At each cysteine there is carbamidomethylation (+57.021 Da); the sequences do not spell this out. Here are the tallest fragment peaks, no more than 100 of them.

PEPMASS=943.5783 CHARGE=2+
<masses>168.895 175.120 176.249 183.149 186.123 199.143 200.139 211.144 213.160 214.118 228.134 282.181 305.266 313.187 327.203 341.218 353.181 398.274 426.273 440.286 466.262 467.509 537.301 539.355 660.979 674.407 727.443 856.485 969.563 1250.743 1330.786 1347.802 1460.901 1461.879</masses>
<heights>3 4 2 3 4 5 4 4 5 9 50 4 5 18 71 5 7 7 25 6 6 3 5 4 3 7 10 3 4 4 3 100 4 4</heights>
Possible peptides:
* INVVIPPLALEGPVVSIR [99%]
Modifications: none | Formula: C88H152N22O23 | Calculated mass: 1885.1401 Da | Share of listed intensity explained: 88% | Bonds covered: 9 of 17 | Protein: CpaF family protein (cpaF2, Q0K4T6) | Position in protein: 165-182 | Taxon: Cupriavidus necator | Measured neutral mass: 1885.142 Da | Order not fixed by the main ion series: I1-N2, P7-A9, G12-I17
Assignments:
* 175.120 = y1+
* 183.149 = internal IP-CO
* 186.123 = internal NV-CO
* 199.143 = internal VV
* 200.139 = a2+
* 211.144 = internal IP
* 213.160 = internal VI
* 214.118 = internal NV
* 228.134 = b2+
* 282.181 = internal PLA
* 313.187 = internal NVV
* 327.203 = b3+
* 398.274 = a4+
* 426.273 = b4+
* 539.355 = b5+
* 674.407 = y13++
* 727.443 = y7+
* 856.485 = y8+
* 969.563 = y9+
* 1250.743 = y12+
* 1330.786 = y13-NH3+
* 1347.802 = y13+
* 1460.901 = y14+

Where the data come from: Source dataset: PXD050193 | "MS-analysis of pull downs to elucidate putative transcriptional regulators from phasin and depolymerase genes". Organism(s): Cupriavidus necator H16. Proteolysis was carried out with trypsin. Spectra from Q Exactive HF. Note that fragments of known charge are reported as if singly charged.